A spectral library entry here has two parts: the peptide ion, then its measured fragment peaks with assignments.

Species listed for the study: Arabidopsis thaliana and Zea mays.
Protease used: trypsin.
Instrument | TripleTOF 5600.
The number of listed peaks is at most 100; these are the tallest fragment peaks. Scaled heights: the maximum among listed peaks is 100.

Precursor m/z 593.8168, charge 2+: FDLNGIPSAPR
• 120.0850|14% "a1"
• 175.1223|11% "y1"
• 235.1102|21% "a2"
• 240.1388|7%
• 268.1433|7%
• 272.1711|7% "y2"
• 272.2014|7%
• 285.1660|17%
• 286.1037|7%
• 303.1768|7%
• 322.2092|7%
• 376.1990|7% "b3"
• 417.1467|7%
• 433.2110|7%
• 436.2164|17%
• 484.2241|7%
• 527.2838|27%
• 527.2903|69%
• 527.2968|62% "y5"
• 527.3032|73%
• 527.3133|100%
• 527.3259|32%
• 527.3421|14%
• 530.2343|24% "b5-NH3"
• 632.3313|14%
• 697.3752|11%
• 697.3975|17% "y7"
• 697.4050|17%
• 697.4199|17%
• 697.4310|11%
• 765.3469|7%
• 776.4143|8%
• 786.9180|7%
• 811.4333|41% "y8"
• 811.4772|17%
• 811.4852|14%
• 811.4973|10%
• 924.5335|39% "y9"
• 927.4409|7%
• 1039.5503|19% "y10"
Confidence: 0.99

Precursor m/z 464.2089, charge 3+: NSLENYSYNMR
• 136.0808|33%
• 173.1295|7%
• 192.1245|7%
• 202.0907|11% "y3-NH3^2"
• 248.1529|29%
• 249.1337|7%
• 275.1655|7%
• 276.1719|8%
• 284.1944|7%
• 309.6792|7%
• 420.2037|19% "y3"
• 427.1964|11%
• 444.2112|13% "b4"
• 446.2805|25%
• 514.2644|7%
• 521.2206|7%
• 558.2632|18% "b5"
• 570.3373|11%
• 583.2674|100% "y4"
• 595.3281|12%
• 595.8161|11%
• 613.3455|7%
• 656.3522|7%
• 668.3949|14%
• 670.2996|46% "y5"
• 700.3922|7%
• 711.4346|7%
• 721.3258|11% "b6"
• 727.4409|7%
• 767.4537|7%
• 780.4623|7%
• 833.3806|11%
• 863.5215|11%
• 1153.4934|7%
• 1201.6423|7%
• 1203.6636|7%
• 1234.6410|7%
Confidence: 0.99